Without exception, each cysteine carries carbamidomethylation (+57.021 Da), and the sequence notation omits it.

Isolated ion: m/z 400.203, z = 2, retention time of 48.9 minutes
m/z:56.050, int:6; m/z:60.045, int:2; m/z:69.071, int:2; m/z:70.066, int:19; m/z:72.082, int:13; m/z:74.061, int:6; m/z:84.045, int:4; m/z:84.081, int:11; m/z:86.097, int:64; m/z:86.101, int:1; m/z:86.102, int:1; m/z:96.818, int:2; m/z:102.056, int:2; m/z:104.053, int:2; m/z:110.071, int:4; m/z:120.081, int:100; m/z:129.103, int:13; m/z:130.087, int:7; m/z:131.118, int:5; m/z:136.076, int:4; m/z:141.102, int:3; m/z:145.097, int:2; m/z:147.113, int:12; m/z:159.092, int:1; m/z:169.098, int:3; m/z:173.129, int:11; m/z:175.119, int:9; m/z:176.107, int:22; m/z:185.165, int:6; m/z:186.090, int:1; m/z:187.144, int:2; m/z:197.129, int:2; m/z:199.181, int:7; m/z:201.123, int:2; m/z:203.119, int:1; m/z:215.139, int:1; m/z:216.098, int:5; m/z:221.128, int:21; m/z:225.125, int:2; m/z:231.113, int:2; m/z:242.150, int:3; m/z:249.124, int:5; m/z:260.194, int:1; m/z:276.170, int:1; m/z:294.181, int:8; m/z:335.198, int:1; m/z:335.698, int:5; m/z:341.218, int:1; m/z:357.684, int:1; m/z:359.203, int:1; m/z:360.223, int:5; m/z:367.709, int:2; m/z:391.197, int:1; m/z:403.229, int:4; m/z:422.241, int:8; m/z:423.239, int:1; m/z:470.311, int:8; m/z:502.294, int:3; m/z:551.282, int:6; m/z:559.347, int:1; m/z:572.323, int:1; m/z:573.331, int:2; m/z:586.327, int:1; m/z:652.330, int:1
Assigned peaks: 147.113 y1 +K, 294.181 y2 +F, 422.241 y4 +GA, 551.282 y5 +E, 652.330 y6 +T, 249.124 b2 +FT, 129.103 y1-H2O, 130.087 y1-NH3, 276.170 y2-H2O, 231.113 b2-H2O, 221.128 a2, 391.197 precursor-H2O²⁺, 74.061 Imm-T, 84.045 Imm-E-H2O, 84.081 Imm-K-NH3, 102.056 Imm-E, 120.081 Imm-F
Call: FTEGAFK
Match probability: 0.99
Mods: none
Calculated monoisotopic mass: 798.3912 Da
Explained intensity: 46%
Backbone bonds with an ion: 5 of 6
Protein's organism: Escherichia coli
Observed mass: 798.391 Da
Order not shown by the fragments: G4-A5

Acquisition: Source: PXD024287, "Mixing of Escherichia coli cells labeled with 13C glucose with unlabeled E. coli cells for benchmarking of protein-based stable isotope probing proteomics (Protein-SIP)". The sample under study is from Escherichia coli. The sample: strain: K-12; material: cell pellet; medium: M9 minimal medium with glucose. Proteolysis was carried out with trypsin. Instrument = Q Exactive Plus; fragmentation = HCD.